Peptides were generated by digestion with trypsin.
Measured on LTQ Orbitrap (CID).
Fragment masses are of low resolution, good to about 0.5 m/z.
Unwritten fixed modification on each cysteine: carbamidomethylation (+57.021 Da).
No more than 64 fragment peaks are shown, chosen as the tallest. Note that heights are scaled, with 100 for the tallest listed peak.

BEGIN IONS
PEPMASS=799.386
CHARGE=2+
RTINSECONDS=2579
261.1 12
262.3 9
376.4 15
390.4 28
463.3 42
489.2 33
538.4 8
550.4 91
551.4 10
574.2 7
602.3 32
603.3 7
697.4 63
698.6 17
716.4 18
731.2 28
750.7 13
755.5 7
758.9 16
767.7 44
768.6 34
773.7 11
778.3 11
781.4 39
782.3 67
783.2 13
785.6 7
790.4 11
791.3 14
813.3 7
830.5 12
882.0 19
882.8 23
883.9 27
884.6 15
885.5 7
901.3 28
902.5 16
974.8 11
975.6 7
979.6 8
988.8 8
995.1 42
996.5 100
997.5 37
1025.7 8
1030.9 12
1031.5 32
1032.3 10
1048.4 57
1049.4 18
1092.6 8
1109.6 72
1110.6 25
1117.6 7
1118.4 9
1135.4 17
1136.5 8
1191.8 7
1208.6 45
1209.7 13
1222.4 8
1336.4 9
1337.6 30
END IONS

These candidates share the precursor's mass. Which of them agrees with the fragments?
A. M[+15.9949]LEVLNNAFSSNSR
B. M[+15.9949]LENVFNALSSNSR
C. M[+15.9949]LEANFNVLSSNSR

Answer: A
Matched b and y fragment ions: 22 for A, 15 for B and 12 for C.

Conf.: very strong, 99%
Marked peaks:
b2: 261.1
y3: 376.4
b3: 390.4
y4: 463.3
b4: 489.2
y5: 550.4
y5 isotope: 551.4
a5: 574.2
b5: 602.3
b5 isotope: 603.3
y6: 697.4
y6 isotope: 698.6
b6: 716.4
p-H2O 2+: 790.4
p-NH3 2+: 791.3
b7-NH3: 813.3
b7: 830.5
b8: 901.3
b8 isotope: 902.5
y9: 996.5
y9 isotope: 997.5
b9-NH3: 1031.5
b9: 1048.4
b9 isotope: 1049.4
y10-NH3: 1092.6
y10: 1109.6
y10 isotope: 1110.6
b10-H2O: 1117.6
b10: 1135.4
b10 isotope: 1136.5
y11-NH3: 1191.8
y11: 1208.6
y11 isotope: 1209.7
y12: 1337.6